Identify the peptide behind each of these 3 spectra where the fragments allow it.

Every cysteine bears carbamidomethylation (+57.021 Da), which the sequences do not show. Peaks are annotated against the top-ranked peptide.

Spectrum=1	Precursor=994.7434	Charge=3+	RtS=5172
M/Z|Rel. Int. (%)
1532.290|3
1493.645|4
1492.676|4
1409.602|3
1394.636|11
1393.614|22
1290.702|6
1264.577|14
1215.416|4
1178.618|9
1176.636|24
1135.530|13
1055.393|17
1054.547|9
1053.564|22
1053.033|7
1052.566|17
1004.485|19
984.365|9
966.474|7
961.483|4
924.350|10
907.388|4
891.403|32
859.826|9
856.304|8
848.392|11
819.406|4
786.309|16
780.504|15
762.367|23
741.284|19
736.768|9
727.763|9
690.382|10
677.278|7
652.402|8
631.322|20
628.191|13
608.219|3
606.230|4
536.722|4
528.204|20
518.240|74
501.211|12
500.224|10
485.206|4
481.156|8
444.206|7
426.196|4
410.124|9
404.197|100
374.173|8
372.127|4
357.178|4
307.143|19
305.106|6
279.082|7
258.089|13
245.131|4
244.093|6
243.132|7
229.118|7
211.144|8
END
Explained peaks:
y2 +CK: 307.143
y3 +P: 404.197
y4 +N: 518.240
y5 +L: 631.322
y6 +M: 762.367
y7 +E: 891.403
y8 +L: 1004.485
y9 +M: 1135.530
y10 +E: 1264.577
y11 +E: 1393.614
y12 +V: 1492.676
b2 +M[Oxidation]M: 279.082
b3 +M: 410.124
b4 +A: 481.156
b5 +M[Oxidation]: 628.191
b6 +I: 741.284
b7 +D: 856.304
b8 +Q: 984.365
b9 +A: 1055.393
b10 +C: 1215.416
y4-H2O: 500.224
y4-NH3: 501.211
y24-NH3++: 1409.602
b6-CH4SO: 677.278
internal ID: 229.118
internal LE: 243.132
internal DQ: 244.093
internal ML: 245.131
internal PC: 258.089
internal IDQ: 357.178
internal EML: 374.173
Peptide: M[Oxidation]MMAM[Oxidation]IDQACSSTVEEMLEMLNPCK - 0.75; or MM[Oxidation]MAM[Oxidation]IDQACSSTVEEMLEMLNPCK - 0.25
Localization is not certain.

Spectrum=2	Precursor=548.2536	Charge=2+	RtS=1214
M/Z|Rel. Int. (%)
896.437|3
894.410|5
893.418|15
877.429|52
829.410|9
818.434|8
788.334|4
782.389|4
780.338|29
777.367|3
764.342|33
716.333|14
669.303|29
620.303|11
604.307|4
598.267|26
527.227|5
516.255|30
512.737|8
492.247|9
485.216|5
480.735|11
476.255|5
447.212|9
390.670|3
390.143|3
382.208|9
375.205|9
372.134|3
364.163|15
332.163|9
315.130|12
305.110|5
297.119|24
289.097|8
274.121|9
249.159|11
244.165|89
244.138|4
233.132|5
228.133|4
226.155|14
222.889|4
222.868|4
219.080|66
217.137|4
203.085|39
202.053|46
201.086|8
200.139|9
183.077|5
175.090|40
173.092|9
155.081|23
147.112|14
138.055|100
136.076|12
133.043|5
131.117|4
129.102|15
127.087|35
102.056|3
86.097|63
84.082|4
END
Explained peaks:
y1 +K: 147.112
y2 +P: 244.165
y3 +M: 375.205
y4 +T: 476.255
y5 +Q: 604.307
y6 +C: 764.342
y7 +I: 877.429
y8++ +M[Oxidation]: 512.737
b2 +AM[Oxidation]: 219.080
b3 +I: 332.163
y1-H2O: 129.102
y2-H2O: 226.155
y8-CH4SO++: 480.735
b2-CH4SO: 155.081
precursor-CH4SO++: 516.255
internal CQT-H2O: 372.134
internal CQT: 390.143
Imm-K-NH3: 84.082
Imm-L/I: 86.097
Imm-C(cam): 133.043
Peptide: AM[Oxidation]ICQTMPK - 0.99
Share of listed intensity explained: 43%
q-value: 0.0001

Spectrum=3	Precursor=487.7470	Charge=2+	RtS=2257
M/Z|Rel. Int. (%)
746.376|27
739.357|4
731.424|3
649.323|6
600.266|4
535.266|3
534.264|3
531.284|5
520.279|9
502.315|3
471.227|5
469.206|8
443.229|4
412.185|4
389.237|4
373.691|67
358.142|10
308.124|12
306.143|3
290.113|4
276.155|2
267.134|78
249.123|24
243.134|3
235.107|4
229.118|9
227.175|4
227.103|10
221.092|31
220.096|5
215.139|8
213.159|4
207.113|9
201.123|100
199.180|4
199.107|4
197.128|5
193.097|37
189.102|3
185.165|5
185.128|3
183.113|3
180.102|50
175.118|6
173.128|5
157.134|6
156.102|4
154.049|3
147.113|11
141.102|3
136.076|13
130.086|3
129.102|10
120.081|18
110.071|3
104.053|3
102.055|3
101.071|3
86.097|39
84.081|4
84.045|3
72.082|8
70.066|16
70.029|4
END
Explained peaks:
y1 +K: 147.113
y2 +E: 276.155
y3 +I: 389.237
y4 +M: 520.279
y5 +E: 649.323
y6 +P: 746.376
y6++: 373.691
b2 +DI: 229.118
y1-H2O: 129.102
y1-NH3: 130.086
a2: 201.123
internal PEM: 358.142
internal IPEM: 471.227
internal PEMIE: 600.266
Imm-P: 70.066
Imm-E-H2O: 84.045
Imm-K-NH3: 84.081
Imm-L/I: 86.097
Imm-E: 102.055
Imm-M: 104.053
Peptide: DIPEMIEK - 0.99
Share of listed intensity explained: 44%
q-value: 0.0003

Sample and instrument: The sample originates from Psylliodes chrysocephalus. Digested with trypsin. MS/MS on Q Exactive, fragmentation by HCD.